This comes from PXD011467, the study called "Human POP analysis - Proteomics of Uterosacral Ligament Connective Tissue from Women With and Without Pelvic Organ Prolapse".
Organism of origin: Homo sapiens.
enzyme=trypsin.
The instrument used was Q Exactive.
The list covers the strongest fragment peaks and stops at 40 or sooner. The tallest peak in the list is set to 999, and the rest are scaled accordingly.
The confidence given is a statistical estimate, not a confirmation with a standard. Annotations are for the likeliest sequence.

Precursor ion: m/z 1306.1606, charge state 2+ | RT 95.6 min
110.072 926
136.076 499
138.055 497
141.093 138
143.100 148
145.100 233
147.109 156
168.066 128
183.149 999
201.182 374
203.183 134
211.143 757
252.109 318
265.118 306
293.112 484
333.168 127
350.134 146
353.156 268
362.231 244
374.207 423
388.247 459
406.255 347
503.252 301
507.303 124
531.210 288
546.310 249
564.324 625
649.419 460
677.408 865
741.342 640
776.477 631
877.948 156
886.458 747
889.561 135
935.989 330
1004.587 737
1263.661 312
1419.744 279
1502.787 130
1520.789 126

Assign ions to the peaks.
- y4, 531.210
- y6 +PI, 741.342
- b1 +[iTRAQ8plex]-T, 406.255
- b2 +T, 507.303
- b3 +G, 564.324
- b4 +I, 677.408
- b5 +V, 776.477
- b6 +L, 889.561
- b7 +D, 1004.587
- b10 +SGD, 1263.661
- b12 +GV, 1419.744
- b13 +T, 1520.789
- b15²⁺ +HN, 886.458
- b16²⁺ +V, 935.989
- y3-H2O, 350.134
- b3-H2O, 546.310
- b13-H2O, 1502.787
- b15-NH3²⁺, 877.948
- internal-PI-CO, 183.149
- internal-PI, 211.143
- internal-HN, 252.109
- internal-YE-CO, 265.118
- internal-YE, 293.112
- internal-THN, 353.156
- internal-PIY, 374.207
- imm H, 110.072
- imm Y, 136.076

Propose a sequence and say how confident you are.
1. [iTRAQ8plex]-TTGIVLDSGDGVTHNVPIYEGY: almost certain